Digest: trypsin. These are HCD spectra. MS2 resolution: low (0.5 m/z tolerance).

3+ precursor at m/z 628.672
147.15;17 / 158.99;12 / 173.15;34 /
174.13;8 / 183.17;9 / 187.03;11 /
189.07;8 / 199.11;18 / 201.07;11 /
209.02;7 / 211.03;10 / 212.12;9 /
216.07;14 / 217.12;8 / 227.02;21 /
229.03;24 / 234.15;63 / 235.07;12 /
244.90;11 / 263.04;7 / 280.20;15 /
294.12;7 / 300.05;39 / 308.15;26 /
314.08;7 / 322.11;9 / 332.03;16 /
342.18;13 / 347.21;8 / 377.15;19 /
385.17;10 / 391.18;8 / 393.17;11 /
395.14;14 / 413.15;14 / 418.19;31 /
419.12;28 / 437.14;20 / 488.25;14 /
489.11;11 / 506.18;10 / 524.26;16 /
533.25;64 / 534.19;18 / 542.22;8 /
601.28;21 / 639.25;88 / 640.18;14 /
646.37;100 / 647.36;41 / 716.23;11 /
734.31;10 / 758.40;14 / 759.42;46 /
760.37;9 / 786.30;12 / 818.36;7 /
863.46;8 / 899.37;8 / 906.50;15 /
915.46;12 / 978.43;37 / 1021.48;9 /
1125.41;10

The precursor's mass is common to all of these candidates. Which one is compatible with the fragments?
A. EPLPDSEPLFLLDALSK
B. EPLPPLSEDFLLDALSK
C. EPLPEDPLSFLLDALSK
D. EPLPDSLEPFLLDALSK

Candidate B, EPLPPLSEDFLLDALSK. Tally of matched b and y ions: 14 for A, 16 for B, 13 for C and 14 for D.

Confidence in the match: firm
Fragment matches:
ion	m/z
y1	147.15
a2	199.11
b2-H2O	209.02
y2-H2O	216.07
b2	227.02
y2	234.15
b3-H2O	322.11
y3	347.21
y4	418.19
b4	437.14
y5	533.25
y6	646.37
b7 or b13^2	734.31
y7	759.42
y7+i	760.37
b8	863.46
y8	906.50
b9	978.43
y9	1021.48
b10	1125.41